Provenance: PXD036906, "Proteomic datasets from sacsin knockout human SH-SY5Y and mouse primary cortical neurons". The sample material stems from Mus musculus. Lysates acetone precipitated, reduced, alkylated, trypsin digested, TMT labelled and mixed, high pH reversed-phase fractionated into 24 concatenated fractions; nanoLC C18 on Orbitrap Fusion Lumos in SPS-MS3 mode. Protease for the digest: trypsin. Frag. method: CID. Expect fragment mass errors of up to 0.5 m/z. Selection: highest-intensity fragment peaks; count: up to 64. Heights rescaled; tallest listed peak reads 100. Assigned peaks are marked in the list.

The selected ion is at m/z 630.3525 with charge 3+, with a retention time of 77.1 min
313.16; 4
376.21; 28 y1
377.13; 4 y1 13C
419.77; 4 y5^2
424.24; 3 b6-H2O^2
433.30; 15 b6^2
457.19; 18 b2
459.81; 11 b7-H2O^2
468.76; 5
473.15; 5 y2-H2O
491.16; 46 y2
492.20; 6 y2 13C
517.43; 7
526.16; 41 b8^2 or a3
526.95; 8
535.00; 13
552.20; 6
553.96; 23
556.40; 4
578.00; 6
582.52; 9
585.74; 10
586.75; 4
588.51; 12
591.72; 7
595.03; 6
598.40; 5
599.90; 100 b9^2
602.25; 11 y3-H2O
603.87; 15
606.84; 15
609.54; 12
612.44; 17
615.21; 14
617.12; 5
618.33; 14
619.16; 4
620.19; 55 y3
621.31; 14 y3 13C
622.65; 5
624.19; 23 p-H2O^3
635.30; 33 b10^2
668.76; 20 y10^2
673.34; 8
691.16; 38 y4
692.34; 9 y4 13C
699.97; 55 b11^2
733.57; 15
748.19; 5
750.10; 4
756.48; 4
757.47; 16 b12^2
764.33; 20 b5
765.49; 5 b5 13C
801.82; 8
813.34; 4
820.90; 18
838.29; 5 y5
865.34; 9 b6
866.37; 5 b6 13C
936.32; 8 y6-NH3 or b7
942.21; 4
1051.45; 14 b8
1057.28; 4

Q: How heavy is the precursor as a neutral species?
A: Multiplying (m/z − 1.00728) by 3 gives a neutral mass of 1888.036 Da.

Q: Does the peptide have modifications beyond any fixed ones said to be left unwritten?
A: Yes. Reportable: a TMT 6/10/11-plex tag on the N-terminus and a TMT 6/10/11-plex tag on K13.

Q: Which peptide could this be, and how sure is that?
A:
1. (tmt)-NLPPLTADFAEDK(tmt) | 0.99